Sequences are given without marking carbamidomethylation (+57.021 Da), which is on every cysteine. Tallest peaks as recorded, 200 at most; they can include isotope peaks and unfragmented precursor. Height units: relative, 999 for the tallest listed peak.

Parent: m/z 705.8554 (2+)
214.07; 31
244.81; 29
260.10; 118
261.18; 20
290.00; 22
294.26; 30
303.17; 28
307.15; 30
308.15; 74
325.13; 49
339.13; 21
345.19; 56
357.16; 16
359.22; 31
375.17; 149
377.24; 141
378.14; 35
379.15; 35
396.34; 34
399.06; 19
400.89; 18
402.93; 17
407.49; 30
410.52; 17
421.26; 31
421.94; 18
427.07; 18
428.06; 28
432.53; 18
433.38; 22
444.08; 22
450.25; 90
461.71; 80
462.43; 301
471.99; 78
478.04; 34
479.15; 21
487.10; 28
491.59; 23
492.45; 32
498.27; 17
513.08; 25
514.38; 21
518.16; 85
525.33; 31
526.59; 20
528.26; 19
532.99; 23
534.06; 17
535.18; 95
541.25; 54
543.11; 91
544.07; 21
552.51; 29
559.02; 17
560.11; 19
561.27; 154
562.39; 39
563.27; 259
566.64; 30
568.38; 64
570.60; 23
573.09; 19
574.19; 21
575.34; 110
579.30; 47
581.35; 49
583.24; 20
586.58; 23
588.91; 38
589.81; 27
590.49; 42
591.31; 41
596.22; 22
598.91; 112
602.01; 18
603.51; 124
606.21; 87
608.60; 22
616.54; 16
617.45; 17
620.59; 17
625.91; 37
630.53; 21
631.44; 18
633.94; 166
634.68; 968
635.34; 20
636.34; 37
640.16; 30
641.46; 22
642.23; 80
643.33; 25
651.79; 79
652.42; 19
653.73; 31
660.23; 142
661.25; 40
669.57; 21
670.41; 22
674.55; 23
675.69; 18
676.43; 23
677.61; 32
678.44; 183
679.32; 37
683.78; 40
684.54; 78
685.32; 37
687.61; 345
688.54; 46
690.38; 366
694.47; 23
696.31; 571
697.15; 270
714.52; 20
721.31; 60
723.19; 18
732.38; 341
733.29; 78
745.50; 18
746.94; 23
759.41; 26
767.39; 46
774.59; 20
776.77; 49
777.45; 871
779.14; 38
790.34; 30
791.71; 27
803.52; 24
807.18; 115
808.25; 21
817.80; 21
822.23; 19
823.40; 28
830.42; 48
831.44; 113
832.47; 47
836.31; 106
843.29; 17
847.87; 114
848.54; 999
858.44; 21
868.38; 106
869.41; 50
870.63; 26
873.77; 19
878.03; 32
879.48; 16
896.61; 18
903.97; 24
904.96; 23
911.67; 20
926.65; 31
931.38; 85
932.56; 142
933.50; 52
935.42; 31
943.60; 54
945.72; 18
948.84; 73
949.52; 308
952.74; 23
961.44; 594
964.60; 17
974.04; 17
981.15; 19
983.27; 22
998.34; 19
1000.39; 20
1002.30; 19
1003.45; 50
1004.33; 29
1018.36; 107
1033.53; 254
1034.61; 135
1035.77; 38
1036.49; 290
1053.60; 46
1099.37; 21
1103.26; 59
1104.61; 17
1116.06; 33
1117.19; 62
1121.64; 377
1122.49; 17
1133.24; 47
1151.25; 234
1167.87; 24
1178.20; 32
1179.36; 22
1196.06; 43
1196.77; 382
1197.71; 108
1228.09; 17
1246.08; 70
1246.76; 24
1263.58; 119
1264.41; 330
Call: MLDSKDSRTVMK (80%)
Observed mass: 1409.696 Da
Peak identities: 377.24 is y3 +VMK, 634.68 is y5 +RT, 836.31 is y7 +DS, 575.34 is b5, 690.38 is b6 +D, 777.45 is b7 +S, 1264.41 is b11, 260.10 is y2-H2O, 1033.53 is y9-H2O, 759.41 is b7-H2O, 378.14 is y3 M+1

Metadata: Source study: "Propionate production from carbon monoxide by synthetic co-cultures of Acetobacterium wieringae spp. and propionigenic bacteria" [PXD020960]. The study's record names Acetobacterium wieringae and Anaerotignum neopropionicum DSM 3847. Sample details: strain: Acetobacterium wieringae strain JM + Anaerotignum neopropionicum DSM 3847; material: cell pellet; treatment: carbon monoxide with 20 mM acetate; medium: basal medium with 1 mM formate, 0.1 g/L yeast extract, 20 mM acetate, CO/N2/CO2 (50:30:20) headspace; time: day 4; extract: SDS lysate, in-gel trypsin digest; fraction: gel slice 1. Digested with trypsin. Fragmentation: CID; instrument: LTQ Orbitrap. Fragment tolerance: 0.5 m/z.